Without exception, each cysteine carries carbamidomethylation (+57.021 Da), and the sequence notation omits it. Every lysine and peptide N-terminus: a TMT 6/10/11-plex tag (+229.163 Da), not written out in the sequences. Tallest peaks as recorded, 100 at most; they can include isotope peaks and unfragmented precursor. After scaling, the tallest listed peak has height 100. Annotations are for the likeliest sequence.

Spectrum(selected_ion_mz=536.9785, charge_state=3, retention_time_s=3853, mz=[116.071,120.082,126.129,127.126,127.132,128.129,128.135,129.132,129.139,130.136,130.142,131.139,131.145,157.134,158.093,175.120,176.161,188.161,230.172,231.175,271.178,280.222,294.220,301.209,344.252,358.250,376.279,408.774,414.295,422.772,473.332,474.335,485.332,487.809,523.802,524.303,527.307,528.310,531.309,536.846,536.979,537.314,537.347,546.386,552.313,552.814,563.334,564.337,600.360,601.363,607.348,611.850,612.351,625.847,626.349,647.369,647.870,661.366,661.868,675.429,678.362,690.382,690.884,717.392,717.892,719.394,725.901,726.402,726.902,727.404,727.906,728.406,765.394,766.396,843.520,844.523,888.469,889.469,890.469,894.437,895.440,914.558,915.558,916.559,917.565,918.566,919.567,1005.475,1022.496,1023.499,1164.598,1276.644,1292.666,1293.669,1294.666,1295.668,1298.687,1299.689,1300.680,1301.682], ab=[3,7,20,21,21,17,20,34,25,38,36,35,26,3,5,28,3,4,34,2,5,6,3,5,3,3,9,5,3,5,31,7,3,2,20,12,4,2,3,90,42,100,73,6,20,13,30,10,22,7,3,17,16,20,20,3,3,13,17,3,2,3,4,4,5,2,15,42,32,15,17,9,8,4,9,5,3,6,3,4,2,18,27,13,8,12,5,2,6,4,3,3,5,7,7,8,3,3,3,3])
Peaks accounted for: precursor^3 at 536.979 | reporter ion at 130.136 | reporter ion at 130.142 | reporter ion at 131.139 | reporter ion at 129.132 | whole tag at 230.172 | y(5) at 563.334 | y(1) at 175.120 | reporter ion at 131.145 | reporter ion at 129.139 | reporter ion at 127.132 | reporter ion at 127.126 | b(7)^2 at 625.847 | b(6)^2 at 552.313 | b(7)^2 M+1 at 626.349 | b(5)^2 at 523.802 | reporter ion at 126.129 | reporter ion at 128.135 | reporter ion at 128.129 | b(8)^2 M+1 at 661.868 | b(8)^2 at 661.366 | b(6)^2 M+1 at 552.814 | b(5)^2 M+1 at 524.303 | y(5) M+1 at 564.337 | y(7) at 765.394 | F immonium at 120.082 | y(9) at 1022.496 | y(1)-NH3 at 158.093 | y(2)-NH3 at 271.178 | b(3)^2 at 422.772 | y(9) M+1 at 1023.499 | y(8) at 894.437 | y(7) M+1 at 766.396 | b(2)^2 at 358.250 | b(1)^2 at 294.220 | whole tag M+1 at 231.175 | y(8) M+1 at 895.440 | y(9)-NH3 at 1005.475 | y(6) at 678.362
Best match: KQESDGFAIR (prob. 99%)
Modified residues: only the fixed ones
Elemental formula: C65[13C]8H119N17[15N]2O21
Theoretical neutral mass: 1607.9037 Da
Precursor error: +6.2 ppm
Share of listed intensity explained: 46%
Cleavages seen: 9 of 9
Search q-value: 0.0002
Observed mass: 1607.914 Da
Residues whose order the peaks leave open: none

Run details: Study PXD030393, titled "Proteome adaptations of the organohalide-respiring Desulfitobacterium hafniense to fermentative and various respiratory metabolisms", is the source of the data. Taxon: Desulfitobacterium hafniense DCB-2. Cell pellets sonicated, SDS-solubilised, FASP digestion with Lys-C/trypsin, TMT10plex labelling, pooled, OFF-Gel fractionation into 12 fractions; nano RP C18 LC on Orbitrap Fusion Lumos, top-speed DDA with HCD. Recorded for this sample: strain: DCB-2; material: cells; extract: OFF-Gel peptide fraction; fraction: 07. The protease here was trypsin. Acquisition details: instrument Orbitrap Fusion Lumos, fragmentation HCD.